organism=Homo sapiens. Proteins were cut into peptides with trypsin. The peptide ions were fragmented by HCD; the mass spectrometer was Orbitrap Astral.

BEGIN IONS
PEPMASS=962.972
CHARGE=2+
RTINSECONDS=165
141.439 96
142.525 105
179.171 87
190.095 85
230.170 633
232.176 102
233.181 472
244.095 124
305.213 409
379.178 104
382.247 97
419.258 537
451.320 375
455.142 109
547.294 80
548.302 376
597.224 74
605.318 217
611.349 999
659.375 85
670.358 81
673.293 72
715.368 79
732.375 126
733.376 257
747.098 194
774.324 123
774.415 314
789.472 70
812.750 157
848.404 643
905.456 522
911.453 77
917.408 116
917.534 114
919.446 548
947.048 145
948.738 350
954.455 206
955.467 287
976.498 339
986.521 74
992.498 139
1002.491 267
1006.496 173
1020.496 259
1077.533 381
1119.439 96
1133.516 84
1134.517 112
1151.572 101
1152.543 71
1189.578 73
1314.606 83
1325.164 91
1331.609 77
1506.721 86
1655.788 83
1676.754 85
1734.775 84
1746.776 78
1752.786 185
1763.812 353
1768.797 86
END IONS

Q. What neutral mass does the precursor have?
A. 1923.929 Da = 2 × (m/z − 1.00728).

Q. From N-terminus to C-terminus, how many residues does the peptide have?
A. Residue count: 11.

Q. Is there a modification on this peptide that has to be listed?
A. Yes (a TMTpro tag on the N-terminus, carbamidomethylation on C10 and a TMTpro tag on K11).

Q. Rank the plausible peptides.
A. [+304.2071]-NEGQDATMYC[+57.0215]K[+304.2071] (confidence 99%)

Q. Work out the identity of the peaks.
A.
451.320	y1
611.349	y2
774.415	y3
905.456	y4
1006.496	y5
1077.533	y6
419.258	b1
548.302	b2
605.318	b3
733.376	b4
848.404	b5
919.446	b6
1020.496	b7
1314.606	b9
715.368	b4-H2O
1002.491	b7-H2O
1133.516	b8-H2O
1134.517	b8-NH3
992.498	a7
954.455	p-NH3^2
244.095	int(QD)
455.142	int(MYC[+57.0215])
305.213	whole tag